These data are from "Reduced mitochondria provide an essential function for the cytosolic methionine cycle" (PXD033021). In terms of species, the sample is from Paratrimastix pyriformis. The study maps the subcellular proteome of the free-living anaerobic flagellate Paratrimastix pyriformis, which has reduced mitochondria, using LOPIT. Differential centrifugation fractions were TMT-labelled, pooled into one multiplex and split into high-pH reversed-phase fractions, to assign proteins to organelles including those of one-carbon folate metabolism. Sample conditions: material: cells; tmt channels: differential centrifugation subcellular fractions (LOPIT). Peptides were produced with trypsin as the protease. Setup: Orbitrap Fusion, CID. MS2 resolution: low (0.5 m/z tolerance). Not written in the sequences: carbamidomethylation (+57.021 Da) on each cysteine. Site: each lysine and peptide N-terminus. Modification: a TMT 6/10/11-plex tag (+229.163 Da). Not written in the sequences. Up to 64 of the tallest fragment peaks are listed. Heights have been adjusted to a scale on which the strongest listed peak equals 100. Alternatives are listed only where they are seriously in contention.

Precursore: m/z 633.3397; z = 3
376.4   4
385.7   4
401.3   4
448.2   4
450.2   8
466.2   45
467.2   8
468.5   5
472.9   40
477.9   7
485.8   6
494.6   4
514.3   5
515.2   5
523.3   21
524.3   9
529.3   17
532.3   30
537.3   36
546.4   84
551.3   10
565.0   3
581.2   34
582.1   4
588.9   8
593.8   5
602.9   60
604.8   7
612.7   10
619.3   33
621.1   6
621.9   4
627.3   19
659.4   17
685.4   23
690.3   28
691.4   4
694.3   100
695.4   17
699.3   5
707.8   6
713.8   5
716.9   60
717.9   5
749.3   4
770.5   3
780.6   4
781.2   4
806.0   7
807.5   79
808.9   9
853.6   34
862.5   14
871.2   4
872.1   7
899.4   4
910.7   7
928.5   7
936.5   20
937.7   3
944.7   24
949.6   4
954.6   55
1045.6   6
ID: LFEAYTHLLDQYR
Est. probability: 99%
Other contenders: none found
Modified residues: only the fixed ones
Molecular formula: C86[13C]4H133N20[15N]O24
Matched intensity: 77%
Bonds covered: 9 of 12
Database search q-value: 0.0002
From protein: Auxin transport protein BIG (PAPYR_8637, A0ABQ8UET3)
Location: 14-26
Neutral mass: 1896.997 Da
Stretches of unproven order: L1-E3, Q11-Y12
Assignments: y5+ = 694.3, b7++ = 546.4, y6+ = 807.5, b10++ = 716.9, b8++ = 602.9, b6+ = 954.6, y3+ = 466.2, y7++ = 472.9, b7-H2O++ = 537.3, b5+ or b12-H2O++ = 853.6, y4+ = 581.2, b3+ = 619.3, b4+ = 690.3, y7+ = 944.7, y8++ = 523.3, b6-H2O+ = 936.5, parent-H2O+++ = 627.3, b9++ = 659.4, y5+ iso1 = 695.4, b12++ = 862.5, y3+ iso1 = 467.2, y9++ = 604.8, b6++ = 477.9, y8+ = 1045.6, y4+ iso1 = 582.1, b4+ iso1 = 691.4, y3-H2O+ = 448.2, b6-H2O+ iso1 = 937.7